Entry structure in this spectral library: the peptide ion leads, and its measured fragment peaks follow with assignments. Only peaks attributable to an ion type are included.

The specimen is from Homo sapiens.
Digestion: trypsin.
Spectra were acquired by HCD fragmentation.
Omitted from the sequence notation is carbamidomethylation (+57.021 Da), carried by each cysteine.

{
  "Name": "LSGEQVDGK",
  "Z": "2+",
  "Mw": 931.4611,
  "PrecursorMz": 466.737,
  "m_z": [101.07, 102.06, 129.10, 130.09, 145.06, 147.11, 159.08, 173.13, 183.11, 186.12, 187.07, 201.12, 204.13, 240.13, 274.10, 315.13, 319.16, 402.16, 418.23, 528.27, 546.29, 675.33, 714.34, 732.35, 801.37, 819.38],
  "height": [0.10, 0.04, 0.80, 0.31, 0.04, 0.43, 0.09, 0.42, 0.06, 0.06, 0.09, 0.26, 0.41, 0.06, 0.06, 0.12, 0.27, 0.07, 0.18, 0.06, 0.14, 0.08, 0.05, 0.76, 0.15, 1.00],
  "ann": ["imm. Q", "imm. E", "y(1)-18", "y(1)-17", "internal SG", "y(1)", "internal GE-28", "a(2)", "b(2)-18", "y(2)-18", "internal GE", "b(2)", "y(2)", "b(3)-18", "internal SGE", "internal GEQ", "y(3)", "internal SGEQ", "y(4)", "y(5)-18", "y(5)", "y(6)", "y(7)-18", "y(7)", "y(8)-18", "y(8)"]
}
Match probability: 0.99

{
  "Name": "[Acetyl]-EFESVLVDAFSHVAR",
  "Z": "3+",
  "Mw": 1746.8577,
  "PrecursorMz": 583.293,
  "m_z": [110.07, 120.08, 144.07, 159.11, 175.12, 185.16, 187.11, 213.16, 215.10, 246.16, 291.13, 298.14, 300.19, 301.12, 316.15, 319.13, 328.19, 345.22, 358.69, 394.21, 429.23, 430.16, 448.17, 451.73, 482.28, 501.26, 517.19, 557.80, 569.31, 607.34, 616.26, 650.85, 715.38, 715.88, 716.38, 787.42, 902.45, 1001.51, 1114.60],
  "height": [0.06, 0.20, 0.13, 0.19, 0.11, 0.29, 0.20, 0.15, 0.06, 0.09, 0.52, 0.15, 0.16, 0.22, 0.13, 0.18, 0.09, 0.09, 0.05, 0.11, 0.05, 0.07, 0.09, 0.23, 0.17, 0.24, 0.12, 0.28, 0.39, 0.06, 0.07, 0.13, 0.06, 0.07, 0.37, 0.34, 1.00, 0.45, 0.22],
  "ann": ["imm. H", "imm. F", "a(1)", "internal SV-28", "y(1)", "internal VL-28", "internal SV", "internal VL", "internal VD", "y(2)", "a(2)", "internal ESV-18", "internal SVL", "b(2)-18", "internal ESV", "b(2)", "internal LVD", "y(3)", "y(6)(2+)", "y(7)(2+)", "internal ESVL", "b(3)-18", "b(3)", "y(8)(2+)", "y(4)", "y(9)(2+)", "b(4)-18", "y(10)(2+)", "y(5)", "y(11)(2+)", "b(5)-18", "y(12)(2+)", "y(13)(2+)", "y(13)(2+) iso1", "y(6)", "y(7)", "y(8)", "y(9)", "y(10)"]
}
Match probability: 0.99

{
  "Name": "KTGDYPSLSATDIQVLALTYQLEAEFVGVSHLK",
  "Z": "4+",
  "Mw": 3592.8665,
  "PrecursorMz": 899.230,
  "m_z": [129.10, 136.08, 185.13, 200.14, 201.12, 228.14, 242.15, 260.20, 284.20, 292.13, 393.18, 397.26, 484.29, 501.75, 506.26, 565.27, 609.79, 610.29, 618.79, 640.38, 666.33, 675.33, 720.39, 730.36, 739.45, 810.43, 860.95, 862.44, 886.52, 917.50, 931.47, 949.47, 953.01, 1009.56, 1015.56, 1020.51, 1059.09, 1086.60, 1123.12, 1215.65, 1236.58, 1328.72, 1349.66, 1456.79, 1477.73, 1619.87, 1720.90],
  "height": [0.48, 0.29, 0.27, 0.11, 0.31, 0.09, 0.34, 0.11, 0.12, 0.31, 0.14, 0.13, 0.53, 0.10, 0.11, 0.56, 0.11, 0.11, 0.31, 0.94, 0.24, 0.13, 0.09, 0.11, 0.26, 0.12, 0.20, 0.35, 0.42, 0.39, 0.12, 0.22, 0.41, 0.58, 0.28, 0.21, 0.27, 0.72, 0.23, 0.93, 1.00, 0.51, 0.33, 0.41, 0.11, 0.26, 0.32],
  "ann": ["y(1)-18", "imm. Y", "internal LA", "internal QV-28", "internal SL", "internal QV", "internal IQ", "y(2)", "internal VLA", "internal YQ", "internal TYQ", "y(3)", "y(4)", "b(10)-18(2+)", "internal LTYQ", "b(5)", "b(12)-18(2+)", "b(12)-17(2+)", "b(12)(2+)", "y(6)", "b(13)-18(2+)", "b(13)(2+)", "y(13)-17(2+)", "b(14)-18(2+)", "y(7)", "y(14)(2+)", "y(15)(2+)", "b(8)", "y(8)", "y(16)(2+)", "b(9)-18", "b(9)", "y(17)(2+)", "y(18)(2+)", "y(9)", "b(10)", "y(19)(2+)", "y(10)", "y(20)(2+)", "y(11)", "b(12)", "y(12)", "b(13)", "y(13)", "b(14)", "y(14)", "y(15)"]
}
Match probability: 0.99

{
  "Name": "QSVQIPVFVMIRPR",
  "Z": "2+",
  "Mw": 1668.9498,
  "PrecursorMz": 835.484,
  "m_z": [120.08, 175.12, 188.10, 197.13, 198.09, 214.16, 216.10, 228.13, 242.15, 272.17, 287.17, 297.16, 298.14, 315.17, 344.20, 415.23, 425.22, 426.20, 443.23, 443.26, 538.30, 539.28, 556.31, 557.83, 614.38, 655.37, 672.40, 678.40, 727.94, 771.46, 826.48, 826.97, 901.51, 918.54, 1017.60, 1097.63, 1114.66, 1210.72, 1227.74, 1338.78, 1355.80],
  "height": [0.07, 0.06, 0.04, 0.04, 0.09, 0.05, 0.15, 0.13, 0.06, 0.12, 0.03, 0.18, 0.10, 0.35, 0.03, 0.04, 0.27, 0.14, 0.31, 0.03, 0.08, 0.04, 0.04, 0.21, 0.04, 0.03, 0.04, 0.05, 0.04, 0.07, 0.18, 0.35, 0.04, 0.06, 0.04, 0.48, 1.00, 0.05, 0.10, 0.05, 0.07],
  "ann": ["imm. F", "y(1)", "a(2)", "internal PV", "b(2)-18", "internal QI-28", "b(2)", "internal VQ", "internal QI", "y(2)", "a(3)", "b(3)-18", "b(3)-17", "b(3)", "internal PVF", "a(4)", "b(4)-18", "b(4)-17", "b(4)", "internal PVFV", "b(5)-18", "b(5)-17", "b(5)", "y(9)(2+)", "y(10)(2+)", "y(5)-17", "y(5)", "y(11)(2+)", "y(12)(2+)", "y(6)", "prec-18(2+)", "prec-17(2+)", "y(7)-17", "y(7)", "y(8)", "y(9)-17", "y(9)", "y(10)-17", "y(10)", "y(11)-17", "y(11)"]
}
Match probability: 0.99